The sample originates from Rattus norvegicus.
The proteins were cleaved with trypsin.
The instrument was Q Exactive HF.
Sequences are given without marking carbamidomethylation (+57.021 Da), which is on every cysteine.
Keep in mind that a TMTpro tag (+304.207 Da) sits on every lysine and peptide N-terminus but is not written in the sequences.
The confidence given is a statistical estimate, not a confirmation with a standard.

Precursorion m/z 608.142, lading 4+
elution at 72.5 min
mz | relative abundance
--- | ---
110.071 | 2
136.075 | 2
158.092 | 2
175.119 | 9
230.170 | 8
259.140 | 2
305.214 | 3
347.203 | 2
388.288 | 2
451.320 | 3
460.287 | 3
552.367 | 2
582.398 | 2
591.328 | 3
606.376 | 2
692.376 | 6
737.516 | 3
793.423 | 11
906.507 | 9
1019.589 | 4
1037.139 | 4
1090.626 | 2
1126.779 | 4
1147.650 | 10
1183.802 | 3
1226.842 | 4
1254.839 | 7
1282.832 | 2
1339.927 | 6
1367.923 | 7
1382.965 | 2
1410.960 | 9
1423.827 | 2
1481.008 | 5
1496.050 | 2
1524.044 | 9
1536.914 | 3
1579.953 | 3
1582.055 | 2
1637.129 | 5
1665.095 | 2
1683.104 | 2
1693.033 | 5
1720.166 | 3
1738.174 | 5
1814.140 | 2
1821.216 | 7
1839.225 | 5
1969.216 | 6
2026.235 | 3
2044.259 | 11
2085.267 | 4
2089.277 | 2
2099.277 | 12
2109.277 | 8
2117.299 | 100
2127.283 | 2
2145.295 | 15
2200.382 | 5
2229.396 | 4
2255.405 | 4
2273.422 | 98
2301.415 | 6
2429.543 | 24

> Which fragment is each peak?
y1-NH3 at 158.092; y1 at 175.119; y2-NH3 at 259.140; tag ion at 305.214; y3 at 347.203; y4 at 460.287; y5 at 591.328; y6 at 692.376; b1 at 737.516; y7 at 793.423; y8 at 906.507; y9 at 1019.589; y10 at 1090.626; y11 at 1147.650; b4 at 1339.927; a5 at 1382.965; b5 at 1410.960; a6 at 1496.050; b6 at 1524.044; y12 at 1579.953; b7 at 1637.129; y13 at 1693.033; b8-H2O at 1720.166; b8 at 1738.174; b9-H2O at 1821.216; b9 at 1839.225; parent at 2429.543

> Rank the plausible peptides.
1. KLKGAILTTMLATR: confident, 99%